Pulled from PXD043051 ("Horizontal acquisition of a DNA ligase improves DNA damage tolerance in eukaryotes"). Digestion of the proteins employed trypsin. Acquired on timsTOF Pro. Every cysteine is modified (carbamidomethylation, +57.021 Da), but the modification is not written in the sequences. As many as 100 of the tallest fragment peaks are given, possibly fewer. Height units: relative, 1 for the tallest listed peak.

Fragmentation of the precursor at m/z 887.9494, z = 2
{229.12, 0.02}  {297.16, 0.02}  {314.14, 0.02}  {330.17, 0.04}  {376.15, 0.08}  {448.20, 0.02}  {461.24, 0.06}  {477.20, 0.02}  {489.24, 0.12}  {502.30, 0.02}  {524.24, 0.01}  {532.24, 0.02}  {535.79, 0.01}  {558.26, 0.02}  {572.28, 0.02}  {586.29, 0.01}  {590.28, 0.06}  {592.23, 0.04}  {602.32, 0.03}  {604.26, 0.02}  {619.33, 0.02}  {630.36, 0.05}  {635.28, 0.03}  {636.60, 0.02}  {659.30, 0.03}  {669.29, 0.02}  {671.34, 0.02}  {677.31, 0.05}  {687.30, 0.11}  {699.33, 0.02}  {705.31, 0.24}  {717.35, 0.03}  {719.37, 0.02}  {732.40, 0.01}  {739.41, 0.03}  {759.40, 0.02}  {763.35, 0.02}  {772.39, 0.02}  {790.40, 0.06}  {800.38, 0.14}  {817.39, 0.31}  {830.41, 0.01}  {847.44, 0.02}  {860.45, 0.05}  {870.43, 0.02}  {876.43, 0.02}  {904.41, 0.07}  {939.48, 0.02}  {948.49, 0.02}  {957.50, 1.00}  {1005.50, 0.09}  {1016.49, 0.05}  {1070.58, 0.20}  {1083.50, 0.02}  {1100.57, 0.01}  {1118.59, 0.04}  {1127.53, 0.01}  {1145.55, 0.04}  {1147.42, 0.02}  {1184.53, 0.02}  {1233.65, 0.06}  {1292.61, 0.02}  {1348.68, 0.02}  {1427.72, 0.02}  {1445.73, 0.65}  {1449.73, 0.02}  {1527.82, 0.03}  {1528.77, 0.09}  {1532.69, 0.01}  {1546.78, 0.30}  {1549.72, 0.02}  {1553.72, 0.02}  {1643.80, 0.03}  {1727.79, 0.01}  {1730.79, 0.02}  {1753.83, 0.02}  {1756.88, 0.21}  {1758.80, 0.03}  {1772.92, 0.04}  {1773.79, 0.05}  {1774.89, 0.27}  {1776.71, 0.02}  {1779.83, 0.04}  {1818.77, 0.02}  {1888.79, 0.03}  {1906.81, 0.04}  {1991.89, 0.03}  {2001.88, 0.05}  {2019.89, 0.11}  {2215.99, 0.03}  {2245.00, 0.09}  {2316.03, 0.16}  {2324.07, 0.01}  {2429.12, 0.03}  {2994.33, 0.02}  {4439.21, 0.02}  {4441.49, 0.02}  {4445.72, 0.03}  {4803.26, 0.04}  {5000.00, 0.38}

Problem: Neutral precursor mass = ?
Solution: Evaluating 2 × (m/z − 1.00728) gives 1773.884 Da.

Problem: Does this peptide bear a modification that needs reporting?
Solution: The answer is no.

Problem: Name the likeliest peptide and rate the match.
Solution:
* IDTPDYLPTEQDVLR (0.99)

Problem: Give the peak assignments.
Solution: {"229.12": "b2", "314.14": "int DTP", "330.17": "b3", "376.15": "int PDY", "477.20": "int TPDY", "489.24": "int PDYL", "502.30": "y4", "524.24": "b5-H2O", "535.79": "y9^2+", "586.29": "int PDYLP", "630.36": "y5", "677.31": "a6", "687.30": "b6-H2O", "705.31": "b6", "759.40": "y6", "800.38": "b7-H2O", "860.45": "y7", "939.48": "y8-H2O", "957.50": "y8", "1016.49": "b9", "1070.58": "y9", "1127.53": "b10-H2O", "1145.55": "b10", "1233.65": "y10", "1348.68": "y11", "1427.72": "y12-H2O", "1445.73": "y12", "1528.77": "y13-H2O", "1546.78": "y13", "1643.80": "y14-H2O", "1774.89": "parent"}

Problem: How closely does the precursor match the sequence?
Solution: Taking 887.9465 as the calculated m/z, the error equals +3.2 ppm.

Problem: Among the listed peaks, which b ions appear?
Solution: b2, b3, b6, b9 and b10.

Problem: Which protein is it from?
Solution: Guanine nucleotide-binding protein subunit alpha (EDS130_LOCUS18859, A0A814MGU5, Adineta ricciae), residues 162 to 176; the same sequence is also encoded elsewhere (other genes: 3).

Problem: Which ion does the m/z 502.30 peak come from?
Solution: The ion y4 gives the peak at m/z 502.30; it corresponds to the last 4 residues (DVLR), charge 1+.